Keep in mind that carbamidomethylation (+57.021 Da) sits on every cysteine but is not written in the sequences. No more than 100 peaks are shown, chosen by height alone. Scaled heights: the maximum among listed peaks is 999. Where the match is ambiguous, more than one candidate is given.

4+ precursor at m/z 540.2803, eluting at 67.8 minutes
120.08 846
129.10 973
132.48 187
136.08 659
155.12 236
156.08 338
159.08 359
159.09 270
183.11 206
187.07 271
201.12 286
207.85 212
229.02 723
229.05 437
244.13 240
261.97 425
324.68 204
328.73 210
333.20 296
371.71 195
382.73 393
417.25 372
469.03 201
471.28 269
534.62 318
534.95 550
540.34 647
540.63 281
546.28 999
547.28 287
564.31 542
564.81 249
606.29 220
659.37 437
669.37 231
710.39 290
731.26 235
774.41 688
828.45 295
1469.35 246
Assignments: y3 +ERL at 417.25, y4 +E at 546.28, y5 +L at 659.37, y6 +D at 774.41, b2 2+ +KK at 129.10, b9 at 828.45, b10 2+ +L at 471.28, b12 2+ +AD at 564.31, b12 2+ iso1 at 564.81
First choice: KKAEAAASALADADADLEERL
Certainty: good
Other candidates: none close
Modified residues: none
Elemental formula: C90H152N26O35
Mass error: +0.3 ppm
Bonds covered: 8 of 20
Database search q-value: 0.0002
Order taken from the database: A3-A9, A11-D12, A13-A15, E19-L21

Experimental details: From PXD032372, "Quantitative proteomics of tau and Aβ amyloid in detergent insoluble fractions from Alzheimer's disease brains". Organism of origin: Homo sapiens. Experimental condition: material: frontal cortex; clinical group: Alzheimer's disease. Proteins were proteolysed with Lys-N. The fragmentation method was HCD, and the measurements were made on Orbitrap Eclipse.